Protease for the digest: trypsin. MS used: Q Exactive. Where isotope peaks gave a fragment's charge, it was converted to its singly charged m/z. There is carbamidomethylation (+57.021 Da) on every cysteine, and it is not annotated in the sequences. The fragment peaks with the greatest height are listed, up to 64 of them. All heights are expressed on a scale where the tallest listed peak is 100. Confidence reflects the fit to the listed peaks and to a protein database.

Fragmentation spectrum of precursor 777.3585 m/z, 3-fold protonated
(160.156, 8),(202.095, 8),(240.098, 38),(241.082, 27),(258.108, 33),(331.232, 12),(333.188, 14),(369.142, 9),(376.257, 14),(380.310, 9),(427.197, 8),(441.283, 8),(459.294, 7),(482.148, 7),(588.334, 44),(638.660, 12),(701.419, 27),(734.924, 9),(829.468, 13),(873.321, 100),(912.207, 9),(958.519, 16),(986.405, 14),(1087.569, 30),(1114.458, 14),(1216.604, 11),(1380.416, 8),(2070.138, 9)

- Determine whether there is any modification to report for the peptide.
  Nope.

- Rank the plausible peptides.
  PGQGSSEDDLQEEEQIEQAIK
Probability correct: 99%

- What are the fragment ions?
  873.321 = b9, 588.334 = y5, 240.098 = int(QE-18), 258.108 = int(QE), 1087.569 = y9, 701.419 = y6, 958.519 = y8, 1114.458 = b11, 986.405 = b10, 829.468 = y7, 331.232 = y3, 1216.604 = y10, 441.283 = y4-18, 427.197 = b5, 459.294 = y4

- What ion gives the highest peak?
  The ion at m/z 873.321 is b9, corresponding to the first 9 residues (PGQGSSEDD), charge 1+.